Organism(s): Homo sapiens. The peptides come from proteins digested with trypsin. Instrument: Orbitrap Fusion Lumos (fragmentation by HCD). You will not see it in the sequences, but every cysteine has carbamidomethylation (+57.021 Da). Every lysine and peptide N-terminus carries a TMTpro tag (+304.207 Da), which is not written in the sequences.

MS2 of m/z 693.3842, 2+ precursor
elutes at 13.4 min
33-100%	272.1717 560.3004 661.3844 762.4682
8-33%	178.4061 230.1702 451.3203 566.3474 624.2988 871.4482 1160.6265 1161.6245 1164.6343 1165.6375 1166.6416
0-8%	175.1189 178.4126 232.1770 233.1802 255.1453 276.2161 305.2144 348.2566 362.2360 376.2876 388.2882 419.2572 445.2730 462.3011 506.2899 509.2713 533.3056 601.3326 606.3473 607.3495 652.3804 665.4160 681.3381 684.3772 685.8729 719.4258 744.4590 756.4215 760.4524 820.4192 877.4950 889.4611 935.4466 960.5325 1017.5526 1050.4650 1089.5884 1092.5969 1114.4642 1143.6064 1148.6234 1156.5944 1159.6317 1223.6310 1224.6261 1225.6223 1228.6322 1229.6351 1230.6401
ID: GM[Oxidation]DPVDK (0.99)
Chemical formula: C47[13C]14H102N10[15N]4O19S | Precursor error: +1.5 ppm | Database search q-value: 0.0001 | Protein match: Exportin-T (XPOT, O43592) | Position in protein: 254-260 | Taxon: Homo sapiens | Measured neutral mass: 1384.754 Da | Stretches of unproven order: none
Explained peaks: prec-64(2+) = 661.3844, y4 = 762.4682, b3-64 = 560.3004, y1 = 451.3203, b3 = 624.2988, b6-64 = 871.4482, y2 = 566.3474, b6 = 935.4466, tag ion = 305.2144, y5 = 877.4950, b5-64 = 756.4215, b1 = 362.2360, b2-64 = 445.2730, b5 = 820.4192, b2 = 509.2713, y4-18 = 744.4590, y3 = 665.4160, y6-64 = 960.5325, prec-18(2+) = 684.3772